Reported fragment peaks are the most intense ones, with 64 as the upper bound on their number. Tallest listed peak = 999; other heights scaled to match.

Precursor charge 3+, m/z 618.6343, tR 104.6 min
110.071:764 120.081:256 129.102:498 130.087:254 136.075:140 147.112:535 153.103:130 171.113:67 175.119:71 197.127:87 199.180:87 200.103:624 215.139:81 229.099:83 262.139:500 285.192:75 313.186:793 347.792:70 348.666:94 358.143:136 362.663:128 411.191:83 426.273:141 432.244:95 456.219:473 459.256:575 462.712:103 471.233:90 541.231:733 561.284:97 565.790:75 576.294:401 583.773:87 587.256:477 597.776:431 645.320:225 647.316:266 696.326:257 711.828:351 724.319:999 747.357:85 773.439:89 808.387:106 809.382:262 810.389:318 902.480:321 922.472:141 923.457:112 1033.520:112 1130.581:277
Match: RPSDMHPMEIVDAIDK
Assignment confidence: very high
PTMs: none | Molecular formula: C78H128N22O26S2 | Calculated mass: 1852.8812 Da | Precursor error: -0.0 ppm | Share of listed intensity explained: 55% | Bond coverage: 10 of 15 | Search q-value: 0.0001
Ions assigned: 110.071 is imm. H, 129.102 is y1-H2O, 130.087 is y1-NH3, 147.112 is y1, 229.099 is int. PM, 262.139 is y2, 358.143 is int. PME, 362.663 is b6 2+, 411.191 is b7 2+, 456.219 is b4, 541.231 is b9 2+, 561.284 is y5, 565.790 is y10 2+, 587.256 is b5, 597.776 is b10 2+, 696.326 is a6, 724.319 is b6, 773.439 is y7, 902.480 is y8, 1033.520 is y9, 1130.581 is y10

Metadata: Proteolytic enzyme: trypsin. Instrument for these spectra: Q Exactive.